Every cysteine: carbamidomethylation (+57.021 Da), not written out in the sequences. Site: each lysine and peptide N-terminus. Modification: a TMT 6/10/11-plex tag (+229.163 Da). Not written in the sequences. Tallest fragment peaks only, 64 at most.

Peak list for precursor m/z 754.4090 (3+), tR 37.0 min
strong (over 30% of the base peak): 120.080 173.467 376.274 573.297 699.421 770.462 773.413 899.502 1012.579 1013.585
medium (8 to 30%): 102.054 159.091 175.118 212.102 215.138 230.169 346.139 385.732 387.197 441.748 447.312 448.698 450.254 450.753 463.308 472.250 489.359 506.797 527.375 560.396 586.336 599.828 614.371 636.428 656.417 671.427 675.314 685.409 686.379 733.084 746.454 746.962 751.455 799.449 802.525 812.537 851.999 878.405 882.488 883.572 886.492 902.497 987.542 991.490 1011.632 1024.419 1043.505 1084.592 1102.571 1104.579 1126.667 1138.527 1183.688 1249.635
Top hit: VEAGLAELFDTLSLTPAER (confidence 99%)
Modified residues: only the fixed ones
Molecular formula: C98[13C]4H166N23[15N]O33
Error: -4.5 ppm
Protein match: Small ribosomal subunit protein uS4m (CTHT_0032490, G0S573)
Observed mass: 2260.205 Da
Assigned peaks:
m/z 102.05: immonium E
m/z 120.08: immonium F
m/z 175.12: y1
m/z 215.14: internal TL
m/z 230.17: cleaved tag
m/z 472.25: y4
m/z 573.30: y5
m/z 586.34: b4
m/z 671.43: a5
m/z 686.38: y6
m/z 699.42: b5
m/z 770.46: b6
m/z 773.41: y7
m/z 886.49: y8
m/z 899.50: b7
m/z 987.54: y9
m/z 1012.58: b8
m/z 1102.57: y10
m/z 1249.64: y11

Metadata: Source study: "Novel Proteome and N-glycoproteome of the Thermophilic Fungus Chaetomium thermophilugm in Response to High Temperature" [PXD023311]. The sample was taken from Thermochaetoides thermophila. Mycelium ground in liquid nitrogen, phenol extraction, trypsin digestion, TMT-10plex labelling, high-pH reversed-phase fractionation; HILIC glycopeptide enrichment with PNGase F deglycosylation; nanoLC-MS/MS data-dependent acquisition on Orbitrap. Recorded for this sample: strain: CGMCC 3.17990; material: mycelium; medium: CCM medium; time: 3 days growth; temperature: 30, 50 and 55 °C mixed in one TMT set; fraction: 4. Enzymatic digestion was performed using trypsin. Acquisition details: instrument Q Exactive Plus, fragmentation HCD.